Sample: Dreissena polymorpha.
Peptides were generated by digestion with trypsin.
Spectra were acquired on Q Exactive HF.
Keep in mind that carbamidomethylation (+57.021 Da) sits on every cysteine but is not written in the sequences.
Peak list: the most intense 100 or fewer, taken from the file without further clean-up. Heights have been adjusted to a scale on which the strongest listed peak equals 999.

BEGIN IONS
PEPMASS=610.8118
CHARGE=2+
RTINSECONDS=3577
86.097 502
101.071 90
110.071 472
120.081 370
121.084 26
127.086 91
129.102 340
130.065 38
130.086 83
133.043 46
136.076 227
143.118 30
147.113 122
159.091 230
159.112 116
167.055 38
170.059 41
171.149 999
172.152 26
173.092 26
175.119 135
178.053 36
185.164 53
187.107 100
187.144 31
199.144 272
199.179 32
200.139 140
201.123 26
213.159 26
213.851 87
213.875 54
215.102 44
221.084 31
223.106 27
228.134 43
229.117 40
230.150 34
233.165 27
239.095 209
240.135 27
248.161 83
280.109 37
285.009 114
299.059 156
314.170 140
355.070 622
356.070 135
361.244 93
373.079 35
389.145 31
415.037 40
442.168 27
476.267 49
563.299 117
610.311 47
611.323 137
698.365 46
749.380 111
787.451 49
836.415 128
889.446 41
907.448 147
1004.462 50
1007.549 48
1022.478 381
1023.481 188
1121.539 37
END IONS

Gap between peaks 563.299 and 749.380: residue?
The gap amounts to 186.081; the matching residue is tryptophan (W) at residue mass 186.079.

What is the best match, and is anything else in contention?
{"VVDASWSDLTK": "99%"}

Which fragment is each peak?
147.11 y1 +K, 248.16 y2 +T, 361.24 y3 +L, 476.27 y4 +D, 563.30 y5 +S, 749.38 y6 +W, 836.42 y7 +S, 907.45 y8 +A, 1022.48 y9 +D, 1121.54 y10 +V, 199.14 b2 +VV, 314.17 b3 +D, 129.10 y1-H2O, 130.09 y1-NH3, 230.15 y2-H2O, 889.45 y8-H2O, 1004.46 y9-H2O, 171.15 a2, 187.11 VD-CO internal, 201.12 DL-CO internal, 215.10 VD internal, 229.12 DL internal, 389.15 WSD internal, 86.10 immonium L/I, 159.09 immonium W, 172.15 a2 M+1, 1023.48 y9 M+1

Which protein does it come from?
Uncharacterized protein (DPMN_165341, A0A9D4IT59), residues 132 to 142; the same sequence is also encoded elsewhere (other genes: 5).

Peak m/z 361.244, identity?
m/z 361.244 is identified as y3, representing the last 3 residues (LTK), charge 1+.

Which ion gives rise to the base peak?
For m/z 171.149, the assignment is a2: the first 2 residues (VV), charge 1+, minus CO.